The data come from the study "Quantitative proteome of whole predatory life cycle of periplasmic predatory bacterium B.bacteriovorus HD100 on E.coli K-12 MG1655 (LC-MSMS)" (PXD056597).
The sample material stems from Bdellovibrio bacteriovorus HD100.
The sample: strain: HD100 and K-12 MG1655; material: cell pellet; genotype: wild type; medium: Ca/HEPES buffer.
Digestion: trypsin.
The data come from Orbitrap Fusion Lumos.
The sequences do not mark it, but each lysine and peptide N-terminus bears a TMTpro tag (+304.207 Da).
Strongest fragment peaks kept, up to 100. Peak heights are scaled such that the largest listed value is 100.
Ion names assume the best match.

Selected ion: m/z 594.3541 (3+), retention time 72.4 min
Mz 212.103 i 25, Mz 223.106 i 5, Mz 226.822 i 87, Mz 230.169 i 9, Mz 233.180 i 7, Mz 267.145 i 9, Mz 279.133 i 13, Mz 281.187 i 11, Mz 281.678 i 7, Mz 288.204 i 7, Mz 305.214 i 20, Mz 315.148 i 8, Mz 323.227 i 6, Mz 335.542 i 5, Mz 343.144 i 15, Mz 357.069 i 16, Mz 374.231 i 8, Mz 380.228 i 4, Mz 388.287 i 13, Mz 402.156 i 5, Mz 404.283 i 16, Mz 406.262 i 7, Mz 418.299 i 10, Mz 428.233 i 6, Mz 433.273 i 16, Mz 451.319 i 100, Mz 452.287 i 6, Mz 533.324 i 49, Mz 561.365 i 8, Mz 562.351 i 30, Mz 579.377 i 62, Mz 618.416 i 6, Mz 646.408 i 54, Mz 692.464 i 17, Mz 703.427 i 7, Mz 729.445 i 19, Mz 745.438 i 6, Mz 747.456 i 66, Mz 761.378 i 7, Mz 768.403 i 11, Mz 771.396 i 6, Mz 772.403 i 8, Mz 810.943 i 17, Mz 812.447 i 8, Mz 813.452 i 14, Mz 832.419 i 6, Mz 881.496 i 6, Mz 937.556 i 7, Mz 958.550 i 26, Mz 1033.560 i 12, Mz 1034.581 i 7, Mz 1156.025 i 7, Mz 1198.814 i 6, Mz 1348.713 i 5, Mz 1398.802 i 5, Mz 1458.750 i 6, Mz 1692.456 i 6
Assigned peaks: internal PGG (212.103); y2-NH3++ (281.678); tag ion (305.214); internal PGGM (343.144); b1+ (404.283); y1+ (451.319); b2+ (533.324); y2-H2O+ (561.365); y2-NH3+ (562.351); y2+ (579.377); a3+ (618.416); b3+ (646.408); y3+ (692.464); b4-H2O+ (729.445); b4+ (747.456); b7+ (958.550)
Candidate: VEITPGGMLQK
Match probability: 99%
Elemental formula: C67[13C]14H139N15[15N]4O22S
Cleavages seen: 8 of 10
Source protein: Anthranilate synthase component II (Bd0234, Q6MR65)
Position in protein: 170-180
Organism: Bdellovibrio bacteriovorus
Order not shown by the fragments: P5-G7